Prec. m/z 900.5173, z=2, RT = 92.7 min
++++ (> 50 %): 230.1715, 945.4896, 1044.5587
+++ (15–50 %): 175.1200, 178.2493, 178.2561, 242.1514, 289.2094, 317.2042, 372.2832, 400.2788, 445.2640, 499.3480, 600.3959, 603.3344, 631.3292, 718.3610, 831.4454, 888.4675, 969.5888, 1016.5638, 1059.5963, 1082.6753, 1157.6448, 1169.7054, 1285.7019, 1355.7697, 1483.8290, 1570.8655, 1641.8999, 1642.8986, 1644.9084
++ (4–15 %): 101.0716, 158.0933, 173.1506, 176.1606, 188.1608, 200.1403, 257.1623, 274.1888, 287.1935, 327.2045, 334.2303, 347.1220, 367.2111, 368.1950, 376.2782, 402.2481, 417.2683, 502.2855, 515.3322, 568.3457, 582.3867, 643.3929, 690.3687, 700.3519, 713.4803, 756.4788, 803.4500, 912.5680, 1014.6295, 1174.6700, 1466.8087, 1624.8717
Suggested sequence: (tmt)-SQGESLGGVLQIQVR 99%
Mods: a TMT 6/10/11-plex tag on the N-terminus
Error: +5.4 ppm
Share of listed intensity explained: 69%
Taxon: Desulfitobacterium hafniense
Precursor neutral mass: 1799.020 Da
Order not shown by the fragments: none
Interpreted peaks: immonium Q 101.07, y1-NH3 158.09, y1 175.12, whole tag 230.17, int. LQ 242.15, y2-NH3 257.16, y2 274.19, a1 289.21, b1 317.20, int. LGGV 327.20, y3 402.25, a2 417.27, b2 445.26, b3 502.29, y4 515.33, a4 603.33, b4 631.33, y5 643.39, a5 690.37, b5-H2O 700.35, b5 718.36, y6 756.48, a6 803.45, b6 831.45, b7 888.47, y8 912.57, b8 945.49, y9 969.59, a9 1016.56, b9 1044.56, y10 1082.68, b10 1157.64, y11 1169.71, b11 1285.70, y13 1355.77, y14-NH3 1466.81, y14 1483.83

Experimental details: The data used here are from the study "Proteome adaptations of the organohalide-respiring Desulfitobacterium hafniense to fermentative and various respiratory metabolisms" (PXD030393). The sample under study is from Desulfitobacterium hafniense DCB-2. The sample: strain: DCB-2; material: cells; extract: OFF-Gel peptide fraction; fraction: 07. The peptides come from proteins digested with trypsin. Acquisition: HCD on Orbitrap Fusion Lumos.